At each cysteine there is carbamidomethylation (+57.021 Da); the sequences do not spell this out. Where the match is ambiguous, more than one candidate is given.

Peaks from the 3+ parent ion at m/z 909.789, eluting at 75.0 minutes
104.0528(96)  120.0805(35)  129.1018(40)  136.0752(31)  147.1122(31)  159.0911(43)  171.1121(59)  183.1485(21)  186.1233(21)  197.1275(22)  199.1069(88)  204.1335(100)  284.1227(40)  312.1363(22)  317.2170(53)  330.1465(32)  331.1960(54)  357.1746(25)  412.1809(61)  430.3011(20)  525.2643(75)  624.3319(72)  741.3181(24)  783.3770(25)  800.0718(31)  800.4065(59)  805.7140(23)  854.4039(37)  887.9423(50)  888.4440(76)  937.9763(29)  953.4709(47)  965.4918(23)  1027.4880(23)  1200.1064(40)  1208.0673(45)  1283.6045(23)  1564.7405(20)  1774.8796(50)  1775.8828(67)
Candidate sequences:
* TPMPADQIVPIWEDCKDMGLLLGK	90%
Modified residues: only the fixed ones
Monoisotopic mass: 2726.3482 Da
Matched intensity: 79%
Bonds covered: 10 of 23
From protein: Alanine--glyoxylate aminotransferase 2, mitochondrial (LOC116306337, A0A6P8J3S5)
Protein positions: 443-466
Residues the ladder does not order: T1-P2, P4-Q7, P10-I11, W12-L20
Ion assignments:
| m/z | ion |
|---|---|
| 204.1335 | y2+ |
| 104.0528 | imm(M) |
| 199.1069 | b2+ |
| 888.4440 | y15++ 13C |
| 525.2643 | internal-PADQI |
| 624.3319 | internal-PADQIV |
| 1775.8828 | y15+ 13C |
| 412.1809 | internal-PADQ |
| 171.1121 | a2+ |
| 800.4065 | y21+++ 13C |
| 317.2170 | y3+ |
| 1774.8796 | y15+ |
| 887.9423 | y15++ |
| 953.4709 | b9+ |
| 159.0911 | imm(W) |
| 284.1227 | internal-PAD |
| 129.1018 | y1-H2O+ |
| 854.4039 | b8+ |
| 330.1465 | b3+ |
| 800.0718 | y21+++ |
| 147.1122 | y1+ |
| 357.1746 | internal-DQI |
| 741.3181 | b7+ |
| 312.1363 | b3-H2O+ |
| 197.1275 | internal-VP |
| 186.1233 | y2-H2O+ |
| 430.3011 | y4+ |
| 1564.7405 | y13+ |

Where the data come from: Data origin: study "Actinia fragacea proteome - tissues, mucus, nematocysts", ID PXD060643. Species sampled: Actinia fragacea. Conditions of this sample: material: nematocysts; extract: SDT buffer protein extract, trypsin digest. The proteins were cleaved with trypsin. Acquisition was done on Q Exactive HF.